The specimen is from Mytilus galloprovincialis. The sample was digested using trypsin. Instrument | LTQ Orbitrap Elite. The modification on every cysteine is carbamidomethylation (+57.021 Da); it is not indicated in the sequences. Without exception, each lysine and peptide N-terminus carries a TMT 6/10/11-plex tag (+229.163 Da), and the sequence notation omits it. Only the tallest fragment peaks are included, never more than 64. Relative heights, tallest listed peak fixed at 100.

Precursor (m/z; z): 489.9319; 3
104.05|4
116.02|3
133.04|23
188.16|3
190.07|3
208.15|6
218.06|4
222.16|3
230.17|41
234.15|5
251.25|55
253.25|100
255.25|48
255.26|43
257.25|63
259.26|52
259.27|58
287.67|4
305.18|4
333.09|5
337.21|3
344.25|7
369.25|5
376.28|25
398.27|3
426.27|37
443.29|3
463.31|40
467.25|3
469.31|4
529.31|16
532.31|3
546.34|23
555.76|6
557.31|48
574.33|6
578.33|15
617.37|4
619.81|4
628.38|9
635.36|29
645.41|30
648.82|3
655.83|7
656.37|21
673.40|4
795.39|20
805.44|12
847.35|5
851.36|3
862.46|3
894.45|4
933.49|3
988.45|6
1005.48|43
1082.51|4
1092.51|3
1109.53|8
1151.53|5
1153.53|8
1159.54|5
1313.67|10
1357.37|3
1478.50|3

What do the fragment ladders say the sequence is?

For the precursor at m/z 489.9319 in charge state 3+, the neutral mass is 1466.774 Da.

y ladder (C-terminus first), start = water + proton (19.018):
y1 376.28: +357.26 = K(+229.16)
y2 463.31: +87.03 = S
y3 578.33: +115.02 = D
y4 635.36: +57.03 = G
y5 795.39: +160.03 = C(+57.02)
y6 894.45: +99.06 = V
y8 1082.51: +188.06 = maybe G + M, or S + T; order not shown
Last y ion to whole peptide (MH+): 385.27 = R with the terminal +229.16

From the N-terminus, the b series, with one proton (1.007) as its origin:
b2 443.29: +442.28 = maybe G + R, or N + V, after taking off the terminal +229.16; order not shown
b3 574.33: +131.04 = M
b4 673.40: +99.07 = V
b ion 1005.48: +332.08 = a stretch that the mass alone does not identify
b ion 1092.51: +87.03 = S
Step from the last b ion to MH+ less water: 357.26 = K(+229.16)

b 443.29 plus y 1082.51 differs from the neutral mass plus two protons by 57.01 = G

Assigned peptide RGMVCGDSK, theoretical mass 1466.774 Da.

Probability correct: 99%
Peak identities: 104.05 [immonium M]; 133.04 [immonium C(cam)]; 230.17 [cleaved tag]; 287.67 [b3++]; 333.09 [int CGD]; 337.21 [b4++]; 376.28 [y1+]; 426.27 [b2-NH3+]; 443.29 [b2+]; 463.31 [y2+]; 546.34 [a3+]; 557.31 [b3-NH3+]; 574.33 [b3+]; 578.33 [y3+]; 635.36 [y4+]; 645.41 [a4+]; 656.37 [b4-NH3+]; 673.40 [b4+]; 795.39 [y5+]; 894.45 [y6+]; 988.45 [b7-NH3+]; 1005.48 [b7+]; 1082.51 [y8+]; 1092.51 [b8+]